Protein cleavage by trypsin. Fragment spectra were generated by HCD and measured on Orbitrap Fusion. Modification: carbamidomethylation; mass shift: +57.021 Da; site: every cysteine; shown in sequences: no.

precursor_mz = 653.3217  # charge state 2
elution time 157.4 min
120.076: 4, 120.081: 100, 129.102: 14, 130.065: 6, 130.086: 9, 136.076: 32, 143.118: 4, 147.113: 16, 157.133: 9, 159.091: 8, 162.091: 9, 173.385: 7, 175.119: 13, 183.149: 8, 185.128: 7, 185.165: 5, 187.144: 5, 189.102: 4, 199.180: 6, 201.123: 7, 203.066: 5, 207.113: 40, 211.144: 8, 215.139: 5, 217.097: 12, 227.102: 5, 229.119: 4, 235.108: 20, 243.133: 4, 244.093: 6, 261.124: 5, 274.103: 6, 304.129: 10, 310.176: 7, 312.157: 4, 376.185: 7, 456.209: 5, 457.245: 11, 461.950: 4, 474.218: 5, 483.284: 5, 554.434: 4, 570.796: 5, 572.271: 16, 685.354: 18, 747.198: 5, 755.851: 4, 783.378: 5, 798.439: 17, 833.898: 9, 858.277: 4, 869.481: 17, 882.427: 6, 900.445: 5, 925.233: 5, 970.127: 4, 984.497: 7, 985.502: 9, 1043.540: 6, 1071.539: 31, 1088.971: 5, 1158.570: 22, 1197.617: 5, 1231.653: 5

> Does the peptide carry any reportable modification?
Nope.

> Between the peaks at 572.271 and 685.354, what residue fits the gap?
They sit 113.083 apart, and that matches leucine or isoleucine (L/I) (residue mass 113.084).

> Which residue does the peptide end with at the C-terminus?
Lysine, written K.

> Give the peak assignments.
| m/z | ion |
|---|---|
| 120.081 | immonium F |
| 129.102 | y1-18 |
| 130.086 | y1-17 |
| 136.076 | immonium Y |
| 147.113 | y1 |
| 157.133 | int AL-28 |
| 185.128 | int AL |
| 201.123 | int LD-28 |
| 203.066 | int SD |
| 207.113 | a2 |
| 217.097 | b2-18 |
| 229.119 | int LD |
| 235.108 | b2 |
| 274.103 | int SDA |
| 304.129 | b3-18 |
| 310.176 | y2 |
| 376.185 | int LDF |
| 457.245 | y3 |
| 572.271 | y4 |
| 685.354 | y5 |
| 798.439 | y6 |
| 869.481 | y7 |
| 984.497 | y8 |
| 1071.539 | y9 |
| 1158.570 | y10 |

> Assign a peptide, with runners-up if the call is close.
FSSDALLDFYK
Assignment confidence: 99%

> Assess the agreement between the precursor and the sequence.
Error 0.0 ppm vs. calculated m/z 653.3217.

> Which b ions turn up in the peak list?
b2.